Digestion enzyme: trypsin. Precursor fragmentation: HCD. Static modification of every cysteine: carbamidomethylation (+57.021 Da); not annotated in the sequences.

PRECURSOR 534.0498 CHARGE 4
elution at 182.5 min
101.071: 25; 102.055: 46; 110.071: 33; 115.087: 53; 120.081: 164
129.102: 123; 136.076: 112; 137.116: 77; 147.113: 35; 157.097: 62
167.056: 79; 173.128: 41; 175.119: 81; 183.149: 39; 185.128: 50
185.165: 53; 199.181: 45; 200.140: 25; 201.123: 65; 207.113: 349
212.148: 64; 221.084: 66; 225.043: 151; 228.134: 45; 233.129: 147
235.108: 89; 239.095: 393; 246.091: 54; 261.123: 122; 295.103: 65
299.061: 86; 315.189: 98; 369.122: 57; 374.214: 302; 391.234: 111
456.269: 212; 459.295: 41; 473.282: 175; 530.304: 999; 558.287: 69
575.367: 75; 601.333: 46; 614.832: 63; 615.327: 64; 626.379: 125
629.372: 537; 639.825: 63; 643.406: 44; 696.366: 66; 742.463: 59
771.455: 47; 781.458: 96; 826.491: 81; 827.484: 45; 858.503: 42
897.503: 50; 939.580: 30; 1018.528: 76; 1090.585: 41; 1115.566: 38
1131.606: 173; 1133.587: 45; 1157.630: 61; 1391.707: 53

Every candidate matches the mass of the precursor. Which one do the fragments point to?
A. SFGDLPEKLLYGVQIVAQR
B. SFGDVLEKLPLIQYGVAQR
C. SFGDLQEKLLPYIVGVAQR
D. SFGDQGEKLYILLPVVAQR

Answer C: SFGDLQEKLLPYIVGVAQR. Tally of matched b and y ions: 4 for A, 6 for B, 13 for C and 4 for D.

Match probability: 0.99
Peak assignments:
immonium Q	101.071
immonium E	102.055
immonium F	120.081
int(VG-CO)	129.102
immonium Y	136.076
int(VG)	157.097
y1	175.119
a2	207.113
int(GVA)	228.134
int(PY-CO)	233.129
b2	235.108
int(PY)	261.123
y6^2	315.189
y3	374.214
y4	473.282
y5	530.304
b11^2	614.832
y6	629.372
b12^2	696.366
y7	742.463
b9	1018.528
b10	1131.606
b12	1391.707